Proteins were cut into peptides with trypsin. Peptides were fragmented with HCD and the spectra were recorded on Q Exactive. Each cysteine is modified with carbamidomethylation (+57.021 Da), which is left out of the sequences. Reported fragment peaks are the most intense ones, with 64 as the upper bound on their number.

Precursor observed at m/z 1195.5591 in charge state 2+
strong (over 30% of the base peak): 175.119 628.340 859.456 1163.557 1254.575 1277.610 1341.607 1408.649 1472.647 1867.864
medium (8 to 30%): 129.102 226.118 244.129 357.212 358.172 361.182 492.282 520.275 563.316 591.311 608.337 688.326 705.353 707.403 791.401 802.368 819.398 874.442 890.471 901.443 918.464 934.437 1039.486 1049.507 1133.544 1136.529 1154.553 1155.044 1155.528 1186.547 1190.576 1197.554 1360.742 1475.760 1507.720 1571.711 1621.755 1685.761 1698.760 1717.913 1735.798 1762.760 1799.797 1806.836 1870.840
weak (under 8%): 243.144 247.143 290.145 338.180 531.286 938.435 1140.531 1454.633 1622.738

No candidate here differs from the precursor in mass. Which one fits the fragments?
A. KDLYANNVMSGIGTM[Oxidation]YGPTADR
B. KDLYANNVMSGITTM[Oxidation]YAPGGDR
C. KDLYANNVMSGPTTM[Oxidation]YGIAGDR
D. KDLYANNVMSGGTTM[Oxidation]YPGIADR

Option D. For the b and y ions, the match counts are 20 for A, 19 for B, 20 for C and 27 for D.

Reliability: 0.99
Annotation:
m/z 175.119: y1
m/z 290.145: y2
m/z 361.182: y3
m/z 531.286: y5
m/z 628.340: y6
m/z 791.401: y7
m/z 938.435: y8
m/z 1039.486: y9
m/z 1140.531: y10
m/z 1197.554: y11
m/z 1254.575: y12
m/z 1341.607: y13
m/z 1472.647: y14
m/z 1571.711: y15
m/z 1685.761: y16
m/z 1799.797: y17
m/z 1870.840: y18
m/z 244.129: b2
m/z 357.212: b3
m/z 520.275: b4
m/z 591.311: b5
m/z 705.353: b6
m/z 819.398: b7
m/z 918.464: b8
m/z 1049.507: b9
m/z 1136.529: b10
m/z 1762.760: b16
m/z 874.442: y8-CH4SO
m/z 1190.576: y12-CH4SO
m/z 1277.610: y13-CH4SO
m/z 1408.649: y14-CH4SO
m/z 1454.633: y14-H2O
m/z 1507.720: y15-CH4SO
m/z 1621.755: y16-CH4SO
m/z 1735.798: y17-CH4SO
m/z 1806.836: y18-CH4SO
m/z 226.118: b2-H2O
m/z 688.326: b6-NH3
m/z 802.368: b7-NH3
m/z 901.443: b8-NH3
m/z 492.282: a4
m/z 563.316: a5
m/z 890.471: a8
m/z 1163.557: p-CH4SO++
m/z 1186.547: p-H2O++